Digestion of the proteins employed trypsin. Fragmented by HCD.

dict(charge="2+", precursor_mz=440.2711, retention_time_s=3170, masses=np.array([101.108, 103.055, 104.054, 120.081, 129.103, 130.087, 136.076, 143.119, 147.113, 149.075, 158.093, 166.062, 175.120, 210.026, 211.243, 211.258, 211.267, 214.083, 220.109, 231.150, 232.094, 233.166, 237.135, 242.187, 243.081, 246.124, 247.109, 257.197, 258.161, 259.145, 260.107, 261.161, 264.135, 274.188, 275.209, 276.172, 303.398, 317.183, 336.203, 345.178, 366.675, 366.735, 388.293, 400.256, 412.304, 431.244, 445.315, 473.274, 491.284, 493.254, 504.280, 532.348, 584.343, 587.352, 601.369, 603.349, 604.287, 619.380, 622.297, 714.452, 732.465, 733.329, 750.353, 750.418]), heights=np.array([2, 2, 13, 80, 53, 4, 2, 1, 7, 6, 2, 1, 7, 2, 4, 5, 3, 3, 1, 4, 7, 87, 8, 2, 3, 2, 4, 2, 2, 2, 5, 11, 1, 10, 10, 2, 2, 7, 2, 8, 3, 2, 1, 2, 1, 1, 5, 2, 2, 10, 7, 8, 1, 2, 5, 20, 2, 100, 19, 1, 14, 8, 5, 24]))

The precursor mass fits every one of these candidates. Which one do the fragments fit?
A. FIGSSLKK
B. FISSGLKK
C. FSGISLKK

Option B, FISSGLKK. b and y ions matched in the spectrum: 7 for A, 9 for B and 5 for C.

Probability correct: 99%
Interpreted peaks:
101.108,imm K
120.081,imm F
129.103,y1-H2O
130.087,y1-NH3
147.113,y1
214.083,internal SSG-H2O
232.094,internal SSG
233.166,a2
242.187,internal LK
257.197,y2-H2O
258.161,y5-NH3++
261.161,b2
275.209,y2
345.178,internal ISSG
366.735,y7++
388.293,y3
445.315,y4
532.348,y5
601.369,y6-H2O
619.380,y6
714.452,y7-H2O
732.465,y7